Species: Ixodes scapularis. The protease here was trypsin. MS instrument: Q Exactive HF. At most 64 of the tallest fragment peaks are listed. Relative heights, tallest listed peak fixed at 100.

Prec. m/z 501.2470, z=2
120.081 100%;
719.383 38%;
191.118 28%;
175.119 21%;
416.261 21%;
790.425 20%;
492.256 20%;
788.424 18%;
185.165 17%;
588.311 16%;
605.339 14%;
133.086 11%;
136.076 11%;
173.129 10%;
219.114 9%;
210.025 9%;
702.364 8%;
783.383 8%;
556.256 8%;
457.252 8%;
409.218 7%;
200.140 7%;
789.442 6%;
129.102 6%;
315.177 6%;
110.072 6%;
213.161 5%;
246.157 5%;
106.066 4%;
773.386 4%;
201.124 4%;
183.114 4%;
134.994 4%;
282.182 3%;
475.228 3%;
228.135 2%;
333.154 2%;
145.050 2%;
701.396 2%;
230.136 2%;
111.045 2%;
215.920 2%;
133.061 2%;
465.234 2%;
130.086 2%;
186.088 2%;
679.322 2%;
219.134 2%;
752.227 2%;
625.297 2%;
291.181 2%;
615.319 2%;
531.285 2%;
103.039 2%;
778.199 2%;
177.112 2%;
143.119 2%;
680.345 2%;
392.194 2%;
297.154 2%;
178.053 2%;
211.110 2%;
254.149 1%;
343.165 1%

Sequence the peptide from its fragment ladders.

For the precursor at m/z 501.2470 in charge state 2+, the neutral mass is 1000.479 Da.

Starting from water plus a proton (19.018), the y series reads from the C-terminus:
y1 175.119: +156.101 = R
y2 246.157: +71.038 = A
y3 409.218: +163.061 = Y
y4 556.256: +147.038 = M(+15.99)
y6 783.383: +227.127 = a gap that could be A + R, or L/I + N, or Q + V
Step from the final y ion to the whole peptide (MH+): 218.10 = a gap that could be A + F

b series from the N-terminal end, starting value H+ (1.007):
b2 219.114: +218.107 = a gap that could be A + F
b3 333.154: +114.040 = N

The complement of y 556.256 lies 113.08 from b 333.154: L/I

Together the steps give {218.107}NLM(+15.99)YAR, with each open stretch written as its mass. L = Leu or Ile.

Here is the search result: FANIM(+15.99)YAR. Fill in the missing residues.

FA weighs 218.106, for the gap of 218.107.
Total: 1000.480 Da calculated, 1000.479 Da from the precursor.

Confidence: 99%
Annotation:
120.081  imm F
136.076  imm Y
175.119  y_1
191.118  a_2
219.114  b_2
246.157  y_2
333.154  b_3
392.194  y_6^2+
409.218  y_3
492.256  y_4-CH4SO
556.256  y_4
605.339  y_5-CH4SO
719.383  y_6-CH4SO
783.383  y_6
790.425  y_7-CH4SO